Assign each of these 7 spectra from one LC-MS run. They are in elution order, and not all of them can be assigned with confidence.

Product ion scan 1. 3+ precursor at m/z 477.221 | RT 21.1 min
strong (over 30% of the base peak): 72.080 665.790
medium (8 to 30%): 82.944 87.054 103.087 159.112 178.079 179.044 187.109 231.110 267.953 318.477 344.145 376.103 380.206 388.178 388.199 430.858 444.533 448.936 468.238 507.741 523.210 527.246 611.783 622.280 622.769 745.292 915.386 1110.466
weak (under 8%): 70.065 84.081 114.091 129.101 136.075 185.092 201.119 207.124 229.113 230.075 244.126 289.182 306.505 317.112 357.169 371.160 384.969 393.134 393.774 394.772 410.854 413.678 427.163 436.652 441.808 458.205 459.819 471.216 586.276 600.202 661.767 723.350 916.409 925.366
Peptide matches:
- VSDNVGLDADHC[+57.0215]K - more likely than not
Interpreted peaks: 72.08 is imm. V, 84.08 is imm. K-NH3, 129.10 is y1-H2O, 159.11 is a2, 187.11 is b2, 317.11 is internal SDN, 458.21 is y8^2, 471.22 is parent-H2O^3, 507.74 is y9^2, 622.28 is y11^2, 665.79 is y12^2, 745.29 is y6, 915.39 is y8

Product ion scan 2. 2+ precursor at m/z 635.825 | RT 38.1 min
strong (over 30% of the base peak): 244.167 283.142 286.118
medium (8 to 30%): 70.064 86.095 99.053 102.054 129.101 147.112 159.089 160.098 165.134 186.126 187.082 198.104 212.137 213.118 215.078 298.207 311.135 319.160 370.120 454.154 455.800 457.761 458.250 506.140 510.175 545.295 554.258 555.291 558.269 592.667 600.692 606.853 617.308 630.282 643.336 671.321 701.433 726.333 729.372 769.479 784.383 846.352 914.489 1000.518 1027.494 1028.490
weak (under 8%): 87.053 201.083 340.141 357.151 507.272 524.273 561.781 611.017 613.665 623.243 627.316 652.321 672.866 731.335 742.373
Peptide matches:
- [+27.9949]-AWAGKEENIPK - more likely than not
Interpreted peaks: 70.06 is imm. P, 86.10 is imm. L/I, 102.05 is imm. E, 129.10 is y1-H2O, 147.11 is y1, 159.09 is imm. W, 244.17 is y2, 286.12 is b2, 357.15 is b3, 554.26 is b10-NH3^2, 627.32 is parent-NH3^2, 671.32 is b6, 729.37 is y6, 914.49 is y8, 1027.49 is b9, 1028.49 is b9 13C

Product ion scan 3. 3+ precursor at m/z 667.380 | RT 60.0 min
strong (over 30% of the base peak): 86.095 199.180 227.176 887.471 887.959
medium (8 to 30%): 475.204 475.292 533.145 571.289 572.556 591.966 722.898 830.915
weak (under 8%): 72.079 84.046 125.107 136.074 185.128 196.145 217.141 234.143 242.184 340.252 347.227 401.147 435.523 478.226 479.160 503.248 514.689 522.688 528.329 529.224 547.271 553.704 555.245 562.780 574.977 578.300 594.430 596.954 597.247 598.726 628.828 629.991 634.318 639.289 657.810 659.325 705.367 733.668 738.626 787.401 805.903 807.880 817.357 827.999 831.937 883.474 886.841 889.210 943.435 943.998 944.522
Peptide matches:
- LILSEN[+0.9840]KLKDEGAIQISK - less likely
- LILSENKLKDEGAIQ[+0.9840]ISK - less likely
Localization is not certain.
Interpreted peaks, taking the likeliest candidate: 86.10 is imm. L/I, 185.13 is internal AI, 199.18 is a2, 227.18 is b2, 234.14 is y2, 242.18 is internal KL, 340.25 is b3, 347.23 is y3, 475.29 is y4, 722.90 is y13^2, 887.47 is y16^2

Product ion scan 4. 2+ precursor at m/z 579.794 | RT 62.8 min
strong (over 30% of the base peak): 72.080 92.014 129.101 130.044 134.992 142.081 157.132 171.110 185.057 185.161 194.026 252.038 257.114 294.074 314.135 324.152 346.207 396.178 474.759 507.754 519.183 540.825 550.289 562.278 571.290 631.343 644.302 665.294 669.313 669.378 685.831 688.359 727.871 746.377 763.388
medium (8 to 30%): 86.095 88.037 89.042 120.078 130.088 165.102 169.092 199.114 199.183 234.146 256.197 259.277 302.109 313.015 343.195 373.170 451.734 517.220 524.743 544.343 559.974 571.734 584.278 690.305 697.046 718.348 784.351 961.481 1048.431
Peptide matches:
- [+27.9949]-IDGVDHFLSK - highly likely
Interpreted peaks: 72.08 is imm. V, 86.10 is imm. L/I, 120.08 is imm. F, 129.10 is y1-H2O, 130.09 is y1-NH3, 234.15 is y2, 257.11 is b2, 314.14 is b3, 451.73 is y8^2, 571.29 is parent-NH3^2, 665.29 is b6, 746.38 is y6

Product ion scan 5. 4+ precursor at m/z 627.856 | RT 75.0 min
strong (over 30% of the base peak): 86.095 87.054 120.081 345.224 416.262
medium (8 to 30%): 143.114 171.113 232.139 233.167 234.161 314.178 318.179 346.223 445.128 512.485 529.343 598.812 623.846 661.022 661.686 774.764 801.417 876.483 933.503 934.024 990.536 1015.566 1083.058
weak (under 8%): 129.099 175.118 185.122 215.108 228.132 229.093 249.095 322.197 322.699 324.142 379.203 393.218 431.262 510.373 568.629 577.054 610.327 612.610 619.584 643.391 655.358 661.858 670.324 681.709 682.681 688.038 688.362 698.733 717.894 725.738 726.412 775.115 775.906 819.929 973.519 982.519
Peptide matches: not identified

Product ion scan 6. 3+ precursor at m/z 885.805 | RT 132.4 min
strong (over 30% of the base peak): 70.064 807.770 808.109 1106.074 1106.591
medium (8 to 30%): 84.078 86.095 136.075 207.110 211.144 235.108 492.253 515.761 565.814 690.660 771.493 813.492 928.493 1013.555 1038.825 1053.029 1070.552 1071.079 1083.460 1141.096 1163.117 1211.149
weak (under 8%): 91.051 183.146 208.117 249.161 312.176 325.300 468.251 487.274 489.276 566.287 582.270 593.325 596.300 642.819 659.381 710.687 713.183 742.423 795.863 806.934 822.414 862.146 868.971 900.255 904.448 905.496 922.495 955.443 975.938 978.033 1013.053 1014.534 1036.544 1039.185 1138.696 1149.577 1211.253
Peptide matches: not identified

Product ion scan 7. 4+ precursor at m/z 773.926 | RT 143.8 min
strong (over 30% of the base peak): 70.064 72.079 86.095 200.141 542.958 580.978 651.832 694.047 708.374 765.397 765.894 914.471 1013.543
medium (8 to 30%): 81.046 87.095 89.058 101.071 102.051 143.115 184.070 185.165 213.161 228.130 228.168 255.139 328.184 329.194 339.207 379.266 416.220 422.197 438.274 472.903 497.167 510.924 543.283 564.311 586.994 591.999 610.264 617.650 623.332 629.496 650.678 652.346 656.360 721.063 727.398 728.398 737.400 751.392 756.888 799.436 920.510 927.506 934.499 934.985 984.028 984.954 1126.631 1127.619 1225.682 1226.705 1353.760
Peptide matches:
- [+27.9949]-HAMEIIHLLTDLNPIQVIVDAVVNSGPR - about even
Interpreted peaks: 70.06 is imm. P, 72.08 is imm. V, 86.10 is imm. L/I, 101.07 is imm. Q, 185.17 is internal VI-CO, 213.16 is internal VI, 329.19 is y3, 339.21 is internal PIQ, 416.22 is y4, 438.27 is internal LNPI, 542.96 is b14^3, 610.26 is b5, 623.33 is b16^3, 651.83 is b11^2, 656.36 is b17^3, 694.05 is b18^3, 708.37 is b12^2, 728.40 is y7, 756.89 is b13-NH3^2, 765.40 is b13^2, 765.89 is b13^2 13C, 799.44 is y8, 914.47 is y9, 934.50 is b16^2, 984.03 is b17^2, 1013.54 is y10, 1126.63 is y11, 1225.68 is y12, 1353.76 is y13

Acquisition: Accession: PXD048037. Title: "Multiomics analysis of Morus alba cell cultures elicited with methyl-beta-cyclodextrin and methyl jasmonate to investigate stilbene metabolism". This sample is of Morus alba origin. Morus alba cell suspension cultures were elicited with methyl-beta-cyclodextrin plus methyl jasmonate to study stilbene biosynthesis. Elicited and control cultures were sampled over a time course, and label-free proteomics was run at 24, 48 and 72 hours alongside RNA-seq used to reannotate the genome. Digestion was done with trypsin. The measurements used 6550 iFunnel Q-TOF LC/MS as the mass spectrometer and CID for fragmentation.